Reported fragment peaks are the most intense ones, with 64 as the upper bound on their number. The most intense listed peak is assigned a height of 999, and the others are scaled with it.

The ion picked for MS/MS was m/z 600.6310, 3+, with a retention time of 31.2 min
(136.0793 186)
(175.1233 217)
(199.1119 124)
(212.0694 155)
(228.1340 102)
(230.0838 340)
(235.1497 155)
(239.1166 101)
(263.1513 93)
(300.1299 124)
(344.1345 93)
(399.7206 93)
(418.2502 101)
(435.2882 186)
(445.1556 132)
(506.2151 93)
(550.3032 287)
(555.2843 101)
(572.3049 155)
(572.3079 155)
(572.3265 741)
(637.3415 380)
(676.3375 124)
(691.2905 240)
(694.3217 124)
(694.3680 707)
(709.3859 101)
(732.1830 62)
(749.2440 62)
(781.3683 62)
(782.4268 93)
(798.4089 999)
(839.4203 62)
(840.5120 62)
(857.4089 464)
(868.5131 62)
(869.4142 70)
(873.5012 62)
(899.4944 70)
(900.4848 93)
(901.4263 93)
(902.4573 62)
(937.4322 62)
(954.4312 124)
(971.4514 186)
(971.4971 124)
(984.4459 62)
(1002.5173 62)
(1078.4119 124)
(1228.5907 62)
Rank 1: VYEPDSPLTPEPATQR (strong)
Elemental formula: C79H122N20O28
Theoretical neutral mass: 1798.8737 Da
Backbone bonds with an ion: 5 of 15
Precursor neutral mass: 1798.871 Da
Order not shown by the fragments: V1-S6, P7-L8, P10-E11, P12-Q15
Assigned peaks:
798.4089: y7
691.2905: b6
175.1233: y1
235.1497: a2
572.3079: y5
555.2843: y10^2+
399.7206: y7^2+
901.4263: b8
781.3683: y7-17
984.4459: b9-18
1002.5173: b9
1228.5907: b11

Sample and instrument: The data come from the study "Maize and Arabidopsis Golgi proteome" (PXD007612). Organisms in this study: Arabidopsis thaliana and Zea mays. The study compares the proteomes of ER and Golgi membranes isolated by flotation centrifugation from etiolated maize coleoptiles and young Arabidopsis leaves, focusing on cell wall synthesis enzymes. Maize Golgi membranes were further separated by free-flow electrophoresis into fractions to examine how the proteins are distributed across them. Proteins were cut into peptides with trypsin. The mass spectrometer was TripleTOF 5600.